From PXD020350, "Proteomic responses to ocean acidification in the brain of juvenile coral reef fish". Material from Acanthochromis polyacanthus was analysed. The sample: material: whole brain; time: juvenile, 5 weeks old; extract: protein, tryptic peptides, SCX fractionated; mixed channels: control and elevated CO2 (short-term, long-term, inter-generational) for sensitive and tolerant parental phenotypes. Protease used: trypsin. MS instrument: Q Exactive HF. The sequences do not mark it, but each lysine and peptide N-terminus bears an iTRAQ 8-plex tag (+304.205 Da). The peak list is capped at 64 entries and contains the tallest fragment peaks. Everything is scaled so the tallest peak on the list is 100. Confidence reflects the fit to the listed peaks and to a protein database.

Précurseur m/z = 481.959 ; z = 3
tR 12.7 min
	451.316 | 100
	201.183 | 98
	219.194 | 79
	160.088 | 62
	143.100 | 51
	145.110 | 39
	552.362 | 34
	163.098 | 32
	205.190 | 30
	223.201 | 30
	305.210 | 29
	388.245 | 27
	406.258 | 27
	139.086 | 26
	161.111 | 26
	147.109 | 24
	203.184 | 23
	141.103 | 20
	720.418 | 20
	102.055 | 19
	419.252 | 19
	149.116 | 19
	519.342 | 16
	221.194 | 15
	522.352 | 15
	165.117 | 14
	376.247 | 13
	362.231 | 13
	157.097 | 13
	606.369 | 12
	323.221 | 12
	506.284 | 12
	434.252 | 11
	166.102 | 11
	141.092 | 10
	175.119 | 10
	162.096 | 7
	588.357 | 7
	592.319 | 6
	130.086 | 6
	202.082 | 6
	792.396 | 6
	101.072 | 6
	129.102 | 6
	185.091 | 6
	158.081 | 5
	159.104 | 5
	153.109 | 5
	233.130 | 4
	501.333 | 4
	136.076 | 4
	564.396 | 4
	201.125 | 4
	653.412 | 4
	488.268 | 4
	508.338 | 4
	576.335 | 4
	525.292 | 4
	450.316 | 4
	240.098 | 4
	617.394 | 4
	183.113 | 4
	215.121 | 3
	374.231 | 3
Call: TLSNATTK
Reliability: firm
Molecular formula: C48[13C]14H110N16[15N]2O20; Monoisotopic mass: 1442.8554 Da; Share of listed intensity explained: 22%; Order not fixed by the main ion series: none
Matched peaks: 305.210 is tag ion, 406.258 is b1, 451.316 is y1, 501.333 is b2-H2O, 519.342 is b2, 552.362 is y2, 588.357 is b3-H2O, 606.369 is b3, 653.412 is y3, 720.418 is b4